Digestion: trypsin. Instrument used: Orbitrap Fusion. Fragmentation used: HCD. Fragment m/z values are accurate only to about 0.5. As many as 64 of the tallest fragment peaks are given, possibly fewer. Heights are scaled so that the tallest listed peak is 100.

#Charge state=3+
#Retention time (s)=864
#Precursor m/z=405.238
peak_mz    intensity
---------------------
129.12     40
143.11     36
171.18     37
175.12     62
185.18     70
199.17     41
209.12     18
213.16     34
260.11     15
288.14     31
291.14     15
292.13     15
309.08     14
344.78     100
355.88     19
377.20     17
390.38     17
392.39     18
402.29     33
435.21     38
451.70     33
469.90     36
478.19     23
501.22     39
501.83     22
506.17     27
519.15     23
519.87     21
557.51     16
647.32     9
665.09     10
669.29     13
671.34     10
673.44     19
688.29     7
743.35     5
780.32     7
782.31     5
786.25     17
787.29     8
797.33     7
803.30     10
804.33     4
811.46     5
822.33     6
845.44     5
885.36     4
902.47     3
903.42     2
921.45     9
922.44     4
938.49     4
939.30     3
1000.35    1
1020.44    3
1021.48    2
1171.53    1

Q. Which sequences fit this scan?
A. VLVVDGGGSVRR - very high, 99%

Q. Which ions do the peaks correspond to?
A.
y(1)+ 175.12
y(7)+ 688.29
y(7)++ 344.78
y(8)+ 803.30
y(8)++ 402.29
y(9)+ 902.47
y(9)++ 451.70
y(10)++ 501.22
b(2)+ 213.16
b(6)++ 292.13
y(7)-NH3+ 671.34
y(9)-NH3+ 885.36
a(2)+ 185.18
y(8)+ 13C 804.33
y(9)+ 13C 903.42

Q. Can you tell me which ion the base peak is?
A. m/z 344.78 is labelled y(7)++, which refers to the last 7 residues (GGGSVRR), charge 2+.

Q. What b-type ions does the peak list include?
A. b2 and b6.

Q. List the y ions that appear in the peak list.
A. y1, y7, y8, y9 and y10.